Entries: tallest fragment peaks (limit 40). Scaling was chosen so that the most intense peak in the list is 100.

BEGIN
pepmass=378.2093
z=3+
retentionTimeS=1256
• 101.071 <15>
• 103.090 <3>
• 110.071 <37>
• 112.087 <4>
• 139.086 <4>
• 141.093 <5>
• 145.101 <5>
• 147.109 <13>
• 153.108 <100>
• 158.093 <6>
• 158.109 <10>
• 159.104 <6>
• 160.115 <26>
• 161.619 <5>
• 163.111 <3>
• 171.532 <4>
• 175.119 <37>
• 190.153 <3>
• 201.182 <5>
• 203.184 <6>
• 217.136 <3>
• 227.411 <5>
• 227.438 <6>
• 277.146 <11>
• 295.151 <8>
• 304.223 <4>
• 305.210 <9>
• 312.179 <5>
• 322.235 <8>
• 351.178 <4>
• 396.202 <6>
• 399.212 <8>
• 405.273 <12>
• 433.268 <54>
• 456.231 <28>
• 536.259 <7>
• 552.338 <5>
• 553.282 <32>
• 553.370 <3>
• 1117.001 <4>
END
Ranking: {"[iTRAQ8plex]-QFPGSHR": 0.99}
PTMs: an iTRAQ 8-plex tag on the N-terminus
Chemical formula: C43[13C]7H77N16[15N]O13
Theoretical neutral mass: 1131.6092 Da
Precursor mass error: -2.8 ppm
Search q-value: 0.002
Observed mass: 1131.606 Da
Residues the ladder does not order: none
What each peak is:
* 433.27 = b1
* 175.12 = y1
* 110.07 = imm(H)
* 553.28 = y5
* 456.23 = y4
* 101.07 = imm(Q)
* 405.27 = a1
* 277.15 = y5²⁺
* 305.21 = cleaved tag
* 295.15 = y2-NH3
* 399.21 = y3
* 536.26 = y5-NH3
* 158.09 = y1-NH3
* 312.18 = y2
* 552.34 = a2
* 112.09 = imm(R-NH3)

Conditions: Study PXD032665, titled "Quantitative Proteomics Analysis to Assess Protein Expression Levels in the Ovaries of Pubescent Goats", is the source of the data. Taxonomy: Capra hircus. The sample: strain: Anhui white goat; material: ovary; itraq mix: prepubertal and pubertal ovaries. Enzyme used for proteolysis: trypsin. What were the spectra measured on? Q Exactive HF.